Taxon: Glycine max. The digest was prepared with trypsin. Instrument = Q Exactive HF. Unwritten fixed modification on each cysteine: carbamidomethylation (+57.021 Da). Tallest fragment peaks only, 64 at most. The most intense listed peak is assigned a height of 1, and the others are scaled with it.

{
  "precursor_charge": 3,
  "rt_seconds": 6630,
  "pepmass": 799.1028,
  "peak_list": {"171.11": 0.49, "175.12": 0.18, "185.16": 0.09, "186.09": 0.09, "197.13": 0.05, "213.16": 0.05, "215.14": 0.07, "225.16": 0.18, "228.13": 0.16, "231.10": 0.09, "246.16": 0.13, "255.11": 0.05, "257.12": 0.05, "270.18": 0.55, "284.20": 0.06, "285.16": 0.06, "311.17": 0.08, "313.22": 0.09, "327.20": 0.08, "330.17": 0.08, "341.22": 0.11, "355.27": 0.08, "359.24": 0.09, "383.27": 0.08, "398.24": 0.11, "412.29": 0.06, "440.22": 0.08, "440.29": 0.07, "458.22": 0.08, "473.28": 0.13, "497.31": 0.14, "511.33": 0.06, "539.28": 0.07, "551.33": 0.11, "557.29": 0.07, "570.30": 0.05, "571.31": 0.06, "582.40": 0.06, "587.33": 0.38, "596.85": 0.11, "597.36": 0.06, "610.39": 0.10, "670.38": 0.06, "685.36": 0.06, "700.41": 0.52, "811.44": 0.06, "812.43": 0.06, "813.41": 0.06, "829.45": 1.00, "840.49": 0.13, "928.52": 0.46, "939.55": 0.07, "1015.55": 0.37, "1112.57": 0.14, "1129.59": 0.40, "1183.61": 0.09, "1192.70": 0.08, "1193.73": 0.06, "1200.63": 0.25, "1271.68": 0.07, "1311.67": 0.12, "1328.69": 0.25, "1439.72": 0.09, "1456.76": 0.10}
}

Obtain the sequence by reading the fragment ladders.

For precursor m/z 799.1028 and charge 3+: neutral mass 2394.287 Da.

y series | from C-terminus | start H2O + H+ (19.018):
y1 175.12: +156.10 = R
y2 246.16: +71.04 = A
y3 359.24: +113.08 = L/I
y4 473.28: +114.04 = N
y5 587.33: +114.05 = N
y6 700.41: +113.08 = L/I
y7 829.45: +129.04 = E
y8 928.52: +99.07 = V
y9 1015.55: +87.03 = S
y10 1129.59: +114.04 = N
y11 1200.63: +71.04 = A
y12 1271.68: +71.05 = A
y13 1328.69: +57.01 = G
y14 1456.76: +128.07 = Q
How far from the last y ion to MH+? 938.53 = an unresolved gap

Beginning at a proton (1.007), read the b ions from the N-terminus:
b2 171.11: +170.10 = maybe A + V, or G + L/I; order not shown
b3 270.18: +99.07 = V
b4 383.27: +113.09 = L/I
b5 440.29: +57.02 = G
b6 497.31: +57.02 = G
b7 610.39: +113.08 = L/I
b? 939.55: +329.16 = an unresolved gap

Reading, N- to C-terminus: [170.10 Da]VLGGL[329.16 Da]QGAANSVELNNLAR (unresolved stretches are given as masses). Leu and Ile weigh the same, so both are written L.

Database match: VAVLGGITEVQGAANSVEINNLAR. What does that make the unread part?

The gap of 170.10 is VA, calculated 170.106.
The gap of 329.16 is TEV, calculated 329.159.
Its calculated mass is 2394.287 Da, and the precursor gives 2394.287.

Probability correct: 0.99
Fragment ions:
mz,ion
171.11,b(2)
175.12,y(1)
185.16,int(VL-CO)
186.09,int(QG)
197.13,int(IT-H2O)
213.16,int(VL)
215.14,int(IT)
228.13,int(VQ)
231.10,int(TE)
246.16,y(2)
257.12,int(QGA)
270.18,b(3)
284.20,int(AVL)
285.16,int(VQG)
327.20,int(VLGG)
330.17,int(TEV)
341.22,int(AVLG)
355.27,a(4)
359.24,y(3)
383.27,b(4)
412.29,a(5)
440.29,b(5)
458.22,int(TEVQ)
473.28,y(4)
497.31,b(6)
570.30,y(5)-NH3
582.40,a(7)
587.33,y(5)
610.39,b(7)
700.41,y(6)
811.44,y(7)-H2O
812.43,y(7)-NH3
829.45,y(7)
928.52,y(8)
939.55,b(10)
1015.55,y(9)
1112.57,y(10)-NH3
1129.59,y(10)
1183.61,y(11)-NH3
1200.63,y(11)
1271.68,y(12)
1311.67,y(13)-NH3
1328.69,y(13)
1439.72,y(14)-NH3
1456.76,y(14)